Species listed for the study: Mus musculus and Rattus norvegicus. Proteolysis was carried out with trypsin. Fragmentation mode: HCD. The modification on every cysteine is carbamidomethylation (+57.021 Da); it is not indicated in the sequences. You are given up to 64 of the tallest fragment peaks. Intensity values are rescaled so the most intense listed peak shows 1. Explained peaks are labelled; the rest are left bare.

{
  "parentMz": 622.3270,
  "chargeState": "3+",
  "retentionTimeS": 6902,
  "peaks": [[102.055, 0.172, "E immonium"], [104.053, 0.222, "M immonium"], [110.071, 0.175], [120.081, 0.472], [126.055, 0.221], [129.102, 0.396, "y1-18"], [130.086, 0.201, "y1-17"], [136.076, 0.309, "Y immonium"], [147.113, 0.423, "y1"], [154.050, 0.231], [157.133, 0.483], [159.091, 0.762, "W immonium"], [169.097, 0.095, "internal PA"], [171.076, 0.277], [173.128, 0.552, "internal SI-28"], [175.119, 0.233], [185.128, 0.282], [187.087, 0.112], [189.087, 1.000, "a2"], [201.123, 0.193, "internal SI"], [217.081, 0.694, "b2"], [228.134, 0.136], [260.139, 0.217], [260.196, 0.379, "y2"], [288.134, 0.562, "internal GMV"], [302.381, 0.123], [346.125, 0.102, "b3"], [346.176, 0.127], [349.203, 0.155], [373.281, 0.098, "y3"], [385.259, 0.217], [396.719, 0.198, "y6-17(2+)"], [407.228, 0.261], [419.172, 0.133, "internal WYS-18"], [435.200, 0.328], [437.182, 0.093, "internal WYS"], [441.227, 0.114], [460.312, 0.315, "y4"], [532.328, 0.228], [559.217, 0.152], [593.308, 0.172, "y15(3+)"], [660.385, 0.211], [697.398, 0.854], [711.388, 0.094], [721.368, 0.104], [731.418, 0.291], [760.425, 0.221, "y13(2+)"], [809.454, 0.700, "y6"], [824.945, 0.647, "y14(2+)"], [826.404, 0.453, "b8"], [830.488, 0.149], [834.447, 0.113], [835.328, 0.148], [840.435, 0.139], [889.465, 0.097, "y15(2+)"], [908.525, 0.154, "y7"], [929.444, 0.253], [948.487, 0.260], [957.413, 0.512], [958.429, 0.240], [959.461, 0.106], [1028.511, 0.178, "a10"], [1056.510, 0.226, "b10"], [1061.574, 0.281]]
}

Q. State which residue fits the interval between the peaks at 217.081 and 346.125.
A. With a residue mass of 129.043, glutamate (E) matches the gap of 129.044.

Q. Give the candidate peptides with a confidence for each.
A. {"SEEVRPAGMVWYSILK": "99%"}